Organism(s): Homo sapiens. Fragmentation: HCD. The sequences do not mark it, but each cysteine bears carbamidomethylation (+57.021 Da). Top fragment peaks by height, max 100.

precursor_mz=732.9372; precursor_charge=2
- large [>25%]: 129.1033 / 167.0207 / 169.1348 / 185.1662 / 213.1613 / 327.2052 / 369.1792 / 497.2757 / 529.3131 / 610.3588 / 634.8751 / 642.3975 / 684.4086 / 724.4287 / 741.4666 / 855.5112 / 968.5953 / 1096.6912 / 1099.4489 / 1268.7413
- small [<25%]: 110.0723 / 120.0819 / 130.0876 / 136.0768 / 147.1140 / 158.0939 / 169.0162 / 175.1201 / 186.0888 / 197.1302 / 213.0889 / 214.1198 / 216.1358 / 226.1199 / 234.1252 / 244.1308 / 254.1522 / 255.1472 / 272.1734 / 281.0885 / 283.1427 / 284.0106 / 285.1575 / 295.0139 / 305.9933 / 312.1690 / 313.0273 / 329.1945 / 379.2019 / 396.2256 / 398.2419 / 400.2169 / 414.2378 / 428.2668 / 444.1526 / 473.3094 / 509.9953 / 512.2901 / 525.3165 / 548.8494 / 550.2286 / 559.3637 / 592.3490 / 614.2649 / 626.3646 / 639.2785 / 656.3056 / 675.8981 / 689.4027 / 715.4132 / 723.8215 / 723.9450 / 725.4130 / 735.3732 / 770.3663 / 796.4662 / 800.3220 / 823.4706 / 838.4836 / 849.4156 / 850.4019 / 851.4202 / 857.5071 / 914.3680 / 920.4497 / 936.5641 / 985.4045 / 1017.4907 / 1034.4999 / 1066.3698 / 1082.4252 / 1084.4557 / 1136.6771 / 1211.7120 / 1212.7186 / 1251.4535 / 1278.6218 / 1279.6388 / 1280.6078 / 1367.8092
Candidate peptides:
* PVGDKLNVITVGPR [very high]
PTMs: none
Molecular formula: C65H113N19O19
Mass error: +9.4 ppm
Share of listed intensity explained: 65%
Backbone bonds with an ion: 13 of 13
Protein: Catalase (CAT, P04040)
Location: 34-47
Precursor neutral mass: 1463.860 Da
Residues the ladder does not order: none
Identified fragments: y1-NH3 (158.0939); a2 (169.1348); y1 (175.1201); int VI-CO (185.1662); b2 (197.1302); int VI (213.1613); int NV (214.1198); int DK-CO (216.1358); int DK (244.1308); b3 (254.1522); y2-NH3 (255.1472); y2 (272.1734); y3-NH3 (312.1690); int LNV (327.2052); y3 (329.1945); b4 (369.1792); int GDKL (414.2378); y4 (428.2668); b5 (497.2757); y5-NH3 (512.2901); y5 (529.3131); y10^2+ (548.8494); b6-H2O (592.3490); b6 (610.3588); y12-NH3^2+ (626.3646); y12^2+ (634.8751); y6 (642.3975); y13-NH3^2+ (675.8981); y13^2+ (684.4086); p-NH3^2+ (724.4287); y7 (741.4666); b8 (823.4706); y8-NH3 (838.4836); y8 (855.5112); b9 (936.5641); y9 (968.5953); y10 (1096.6912); b11 (1136.6771); y11 (1211.7120); y11 isotope (1212.7186); y12 (1268.7413); y13 (1367.8092)